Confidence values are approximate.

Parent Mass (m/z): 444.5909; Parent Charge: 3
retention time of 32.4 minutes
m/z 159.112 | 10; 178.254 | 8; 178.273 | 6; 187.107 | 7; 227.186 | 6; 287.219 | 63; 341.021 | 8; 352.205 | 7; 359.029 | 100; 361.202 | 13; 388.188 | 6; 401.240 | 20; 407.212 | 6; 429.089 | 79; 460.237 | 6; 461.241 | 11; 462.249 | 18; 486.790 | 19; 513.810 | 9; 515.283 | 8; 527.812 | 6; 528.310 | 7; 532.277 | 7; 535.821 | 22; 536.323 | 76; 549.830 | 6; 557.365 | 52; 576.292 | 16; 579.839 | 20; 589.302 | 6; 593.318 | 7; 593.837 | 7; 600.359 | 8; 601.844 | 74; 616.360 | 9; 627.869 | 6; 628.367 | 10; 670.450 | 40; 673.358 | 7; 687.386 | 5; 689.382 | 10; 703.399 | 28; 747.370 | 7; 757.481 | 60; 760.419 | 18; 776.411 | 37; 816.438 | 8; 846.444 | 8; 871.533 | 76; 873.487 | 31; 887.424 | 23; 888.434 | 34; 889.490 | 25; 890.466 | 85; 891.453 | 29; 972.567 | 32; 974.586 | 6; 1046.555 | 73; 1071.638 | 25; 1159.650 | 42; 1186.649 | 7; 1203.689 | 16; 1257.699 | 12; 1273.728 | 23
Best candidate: RIRNISNTVMK
Confidence: near certain
Modified residues: none; Intensity explained: 54%; Cleavages seen: 10 of 10; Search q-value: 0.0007; Protein's organism: Homo sapiens; Order taken from the database: none
Matched peaks: 890.47 is z8 | 536.32 is c9++ | 871.53 is c7 | 601.84 is c10++ | 1046.56 is z9 | 287.22 is c2 | 757.48 is c6 | 557.37 is c4 | 1159.65 is z10 | 670.45 is c5 | 776.41 is z7 | 972.57 is c8 | 1071.64 is c9 | 486.79 is c8++ | 462.25 is z4 | 576.29 is z5 | 361.20 is z3 | 461.24 is y4-NH3 | 528.31 is b9++ M+1 | 527.81 is b9++

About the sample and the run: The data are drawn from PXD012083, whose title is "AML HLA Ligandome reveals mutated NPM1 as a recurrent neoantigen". Species sampled: Homo sapiens. The sample: clinical group: acute myeloid leukemia; extract: HLA-bound peptides (immunoprecipitation). Digestion enzyme: none used. Fragmentation used: EThcD.